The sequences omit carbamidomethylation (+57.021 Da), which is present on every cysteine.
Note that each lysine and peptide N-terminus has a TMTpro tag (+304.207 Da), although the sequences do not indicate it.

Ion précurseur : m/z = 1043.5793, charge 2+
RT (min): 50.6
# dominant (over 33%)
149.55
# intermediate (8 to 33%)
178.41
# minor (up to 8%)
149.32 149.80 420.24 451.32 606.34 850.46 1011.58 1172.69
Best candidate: DVSPFPVNAGM[+15.9949]TVK
P(correct): 90%
Not ruled out: n/a
Modifications: oxidation on M11 | Formula: C81[13C]14H154N18[15N]4O27S | Error: +0.7 ppm | Bond coverage: 4 of 13
Ions assigned: b1 = 420.24; y1 = 451.32; b3 = 606.34; b5 = 850.46; prec-CH4SO^2+ = 1011.58; y9-CH4SO = 1172.69

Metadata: Source species: Homo sapiens. Experimental condition: strain: HCT116; material: cell lysate; extract: soluble fraction after 48-58 °C heat gradient; multiplexed treatments: water control, O-acetyl-ADP-ribose, ADP-ribose, nicotinamide, NAD, AMP (1 mM each). enzyme=trypsin. Instrument = Orbitrap Fusion Lumos; fragmentation = HCD.